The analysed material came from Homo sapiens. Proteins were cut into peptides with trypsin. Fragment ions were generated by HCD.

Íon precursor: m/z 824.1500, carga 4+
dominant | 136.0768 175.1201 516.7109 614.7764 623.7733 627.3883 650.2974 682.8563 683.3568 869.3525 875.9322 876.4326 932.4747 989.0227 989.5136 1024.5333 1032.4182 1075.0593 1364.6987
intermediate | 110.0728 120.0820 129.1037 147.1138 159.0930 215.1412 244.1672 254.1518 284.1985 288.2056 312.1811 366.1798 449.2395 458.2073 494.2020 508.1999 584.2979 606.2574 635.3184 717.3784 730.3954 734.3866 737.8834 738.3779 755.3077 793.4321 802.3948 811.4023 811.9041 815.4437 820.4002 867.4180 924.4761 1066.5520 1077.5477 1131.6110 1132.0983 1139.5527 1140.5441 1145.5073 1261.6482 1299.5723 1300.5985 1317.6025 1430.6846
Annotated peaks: 175.1201 = y(1) +R; 312.1811 = y(2) +H; 449.2395 = y(3) +H; 635.3184 = y(4) +W; 734.3866 = y(5) +V; 1139.5527 = y(8) +NYQ; 1364.6987 = y(10) +PK; 682.8563 = y(10)++; 811.4023 = y(12)++ +EQ; 875.9322 = y(13)++ +E; 584.2979 = y(13)+++; 932.4747 = y(14)++ +I; 989.0227 = y(15)++ +I; 1024.5333 = y(16)++ +A; 683.3568 = y(16)+++; 1075.0593 = y(17)++ +T; 1131.6110 = y(18)++ +I; 366.1798 = b(3) +DLH; 755.3077 = b(6) +EEM; 869.3525 = b(7) +N; 1032.4182 = b(8) +Y; 516.7109 = b(8)++; 1145.5073 = b(9) +I; 623.7733 = b(10)++ +T; 1317.6025 = b(11) +A; 1430.6846 = b(12) +I; 738.3779 = y(11)-NH3++; 802.3948 = y(12)-H2O++; 867.4180 = y(13)-NH3++; 1066.5520 = y(17)-NH3++; 1261.6482 = y(20)-NH3++; 606.2574 = b(5)-H2O; 508.1999 = b(8)-NH3++; 614.7764 = b(10)-H2O++; 1299.5723 = b(11)-H2O; 650.2974 = b(11)-H2O++; 215.1412 = int IT; 730.3954 = int PKNYQV; 110.0728 = imm. H; 136.0768 = imm. Y; 159.0930 = imm. W; 811.9041 = y(12)++ 13C; 876.4326 = y(13)++ 13C
Suggested sequence: DLHEEMNYITAIIEEQPKNYQVWHHR, probability 99%
Modifications: none
Formula: C147H217N41O44S
Calculated monoisotopic mass: 3292.5724 Da
Precursor error: -0.5 ppm
Matched intensity: 80%
Cleavages seen: 17 of 25
Protein match: Protein farnesyltransferase/geranylgeranyltransferase type-1 subunit alpha (FNTA, P49354)
Residues: 147-172
Taxon: Homo sapiens
Observed mass: 3292.571 Da
Order not fixed by the main ion series: D1-H3, E4-M6, E15-Q16, P17-K18, N19-Q21